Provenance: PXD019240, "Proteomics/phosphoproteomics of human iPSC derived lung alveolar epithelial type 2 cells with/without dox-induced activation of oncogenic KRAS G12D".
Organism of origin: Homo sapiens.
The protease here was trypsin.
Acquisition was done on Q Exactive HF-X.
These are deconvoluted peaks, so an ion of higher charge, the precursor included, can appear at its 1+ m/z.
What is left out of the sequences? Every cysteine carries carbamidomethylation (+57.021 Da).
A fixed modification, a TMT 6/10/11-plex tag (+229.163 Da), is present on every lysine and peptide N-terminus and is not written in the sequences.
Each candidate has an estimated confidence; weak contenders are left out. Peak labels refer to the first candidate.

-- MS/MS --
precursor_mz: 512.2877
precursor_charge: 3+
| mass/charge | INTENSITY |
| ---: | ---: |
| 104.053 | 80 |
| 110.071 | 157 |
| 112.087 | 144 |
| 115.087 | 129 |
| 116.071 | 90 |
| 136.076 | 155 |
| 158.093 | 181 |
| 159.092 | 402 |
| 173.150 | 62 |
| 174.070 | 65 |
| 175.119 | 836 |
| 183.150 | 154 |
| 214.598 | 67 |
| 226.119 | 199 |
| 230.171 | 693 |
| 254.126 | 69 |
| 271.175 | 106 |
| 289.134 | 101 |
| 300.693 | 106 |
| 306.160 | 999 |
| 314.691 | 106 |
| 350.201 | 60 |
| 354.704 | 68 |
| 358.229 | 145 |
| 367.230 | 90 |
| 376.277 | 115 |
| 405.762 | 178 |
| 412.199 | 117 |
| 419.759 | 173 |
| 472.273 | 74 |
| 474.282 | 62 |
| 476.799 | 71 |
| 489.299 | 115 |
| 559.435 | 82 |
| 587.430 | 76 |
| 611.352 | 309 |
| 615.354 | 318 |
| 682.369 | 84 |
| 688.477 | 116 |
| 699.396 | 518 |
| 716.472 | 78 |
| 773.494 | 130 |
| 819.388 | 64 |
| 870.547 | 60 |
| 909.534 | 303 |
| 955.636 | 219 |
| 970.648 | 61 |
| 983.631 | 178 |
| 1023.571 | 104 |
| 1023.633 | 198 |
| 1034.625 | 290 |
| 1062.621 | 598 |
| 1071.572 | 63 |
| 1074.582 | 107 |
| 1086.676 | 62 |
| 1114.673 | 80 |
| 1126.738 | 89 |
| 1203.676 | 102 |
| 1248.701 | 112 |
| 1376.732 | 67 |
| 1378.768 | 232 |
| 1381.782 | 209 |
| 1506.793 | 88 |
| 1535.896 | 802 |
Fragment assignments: 175.119 y1 +R, 306.160 y2 +M, 819.388 y7, 587.430 b1 +K, 716.472 b2 +E, 773.494 b3 +G, 870.547 b4 +P, 983.631 b5 +L, 1114.673 b6 +M, 615.354 b7²⁺ +D, 158.093 y1-NH3, 289.134 y2-NH3, 559.435 a1, 688.477 a2, 955.636 a5, 1086.676 a6, 104.053 immonium M, 112.087 immonium R-NH3, 230.171 whole tag
Potential peptides:
1. KEGPLMDMR (confidence 0.99)
Modifications: only the fixed ones | Chemical formula: C60[13C]8H117N15[15N]2O18S2 | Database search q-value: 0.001 | Source protein: WD repeat-containing protein 55 (WDR55, Q9H6Y2) | Precursor neutral mass: 1533.841 Da | Residues the ladder does not order: none